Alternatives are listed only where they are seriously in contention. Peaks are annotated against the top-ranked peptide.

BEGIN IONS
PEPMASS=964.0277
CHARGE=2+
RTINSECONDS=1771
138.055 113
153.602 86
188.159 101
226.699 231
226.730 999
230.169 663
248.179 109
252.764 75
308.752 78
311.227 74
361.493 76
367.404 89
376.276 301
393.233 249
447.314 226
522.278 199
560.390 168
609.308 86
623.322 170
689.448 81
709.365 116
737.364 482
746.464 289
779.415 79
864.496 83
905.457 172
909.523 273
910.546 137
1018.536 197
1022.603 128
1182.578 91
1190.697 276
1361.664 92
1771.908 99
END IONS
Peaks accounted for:
mz,ion
230.169,cleaved tag
376.276,y1
393.233,b1
447.314,y2
522.278,b2
560.390,y3
623.322,b3
689.448,y4
709.365,a4
737.364,b4
746.464,y5
905.457,b6
909.523,y6
1018.536,b7
1022.603,y7
1190.697,y9
Top candidate: [TMT6plex]-YETNPALYGELAK[TMT6plex] - 99%
Modifications: a TMT 6/10/11-plex tag on the N-terminus and a TMT 6/10/11-plex tag on K13 | Formula: C83[13C]8H141N17[15N]2O26 | Calculated monoisotopic mass: 1926.0504 Da | Matched intensity: 60% | Cleavages seen: 11 of 12

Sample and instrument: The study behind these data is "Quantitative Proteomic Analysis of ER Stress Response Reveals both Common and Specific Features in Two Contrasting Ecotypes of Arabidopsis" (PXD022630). The sample was obtained from Arabidopsis thaliana. Whole 9-day-old seedlings treated 12 h with 5 µg/mL tunicamycin or untreated; urea lysis, TCA precipitation, trypsin digestion, TMT labelling, high-pH reverse-phase fractionation, nanoLC-MS/MS on Q Exactive Plus. Recorded for this sample: material: whole seedlings. For digestion, trypsin was used. Acquired with HCD fragmentation.